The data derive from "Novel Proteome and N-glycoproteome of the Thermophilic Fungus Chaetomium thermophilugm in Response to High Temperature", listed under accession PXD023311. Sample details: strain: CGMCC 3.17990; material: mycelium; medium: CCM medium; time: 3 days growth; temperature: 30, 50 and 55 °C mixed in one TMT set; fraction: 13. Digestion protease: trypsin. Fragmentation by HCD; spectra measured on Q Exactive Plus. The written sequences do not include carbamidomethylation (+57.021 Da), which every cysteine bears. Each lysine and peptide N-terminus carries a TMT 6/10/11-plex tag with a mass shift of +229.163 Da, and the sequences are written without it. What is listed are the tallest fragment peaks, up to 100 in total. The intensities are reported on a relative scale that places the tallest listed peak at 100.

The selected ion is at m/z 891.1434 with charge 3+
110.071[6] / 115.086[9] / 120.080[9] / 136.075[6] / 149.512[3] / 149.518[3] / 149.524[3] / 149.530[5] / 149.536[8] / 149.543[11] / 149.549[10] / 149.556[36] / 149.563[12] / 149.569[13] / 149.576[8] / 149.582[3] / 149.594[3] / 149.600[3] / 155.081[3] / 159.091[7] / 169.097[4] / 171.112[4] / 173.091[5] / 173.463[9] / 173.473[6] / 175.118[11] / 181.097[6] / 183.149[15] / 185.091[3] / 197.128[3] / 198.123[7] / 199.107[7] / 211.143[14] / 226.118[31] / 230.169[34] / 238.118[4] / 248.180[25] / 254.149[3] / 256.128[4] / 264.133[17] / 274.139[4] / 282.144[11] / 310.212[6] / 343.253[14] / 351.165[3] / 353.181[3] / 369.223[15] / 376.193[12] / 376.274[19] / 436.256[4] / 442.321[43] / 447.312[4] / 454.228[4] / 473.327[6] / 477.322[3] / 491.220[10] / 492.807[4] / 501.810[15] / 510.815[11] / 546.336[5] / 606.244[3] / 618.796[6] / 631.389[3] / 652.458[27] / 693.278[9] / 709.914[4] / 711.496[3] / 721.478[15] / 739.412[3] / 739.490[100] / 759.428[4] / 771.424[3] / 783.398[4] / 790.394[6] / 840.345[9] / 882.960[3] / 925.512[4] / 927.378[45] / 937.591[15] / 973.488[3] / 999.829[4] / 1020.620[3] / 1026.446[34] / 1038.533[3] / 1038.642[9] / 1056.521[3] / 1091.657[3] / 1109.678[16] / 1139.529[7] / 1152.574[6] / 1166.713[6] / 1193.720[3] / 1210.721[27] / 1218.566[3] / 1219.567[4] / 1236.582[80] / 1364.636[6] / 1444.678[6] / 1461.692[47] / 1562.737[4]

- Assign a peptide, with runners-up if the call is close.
  LVPLSPTTATPQPIVSFSDDNSR - 99%

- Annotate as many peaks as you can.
  immonium F 120.080; TA-H2O internal 155.081; PT-CO internal 171.112; TA internal 173.091; y1 175.118; PT-H2O internal 181.097; PL-CO internal 183.149; SP internal 185.091; VP internal 197.128; PQ-CO internal 198.123; PT internal 199.107; PL internal 211.143; PQ internal 226.118; whole tag 230.169; TTA-H2O internal 256.128; TTA internal 274.139; VPL internal 310.212; b1 343.253; y3 376.193; PQPI internal 436.256; b2 442.321; y4 491.220; y5 606.244; y11++ 618.796; b4 652.458; y6 693.278; a5 711.496; b5-H2O 721.478; b5 739.490; y7 840.345; y8 927.378; b7 937.591; b8-H2O 1020.620; y9 1026.446; b8 1038.642; b9-H2O 1091.657; b9 1109.678; y10 1139.529; b10 1210.721; y11-H2O 1218.566; y11-H2O isotope 1219.567; y11 1236.582; y12 1364.636; y13-NH3 1444.678; y13 1461.692; y14 1562.737

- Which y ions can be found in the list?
  y1, y3, y4, y5, y6, y7, y8, y9, y10, y11, y12, y13 and y14.

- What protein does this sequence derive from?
  Glucose-6-phosphate 1-epimerase (CTHT_0058850, G0SCY8, Chaetomium thermophilum), residues 10 to 32.

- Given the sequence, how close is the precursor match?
  Theoretical m/z = 891.1429, thus error = +0.6 ppm.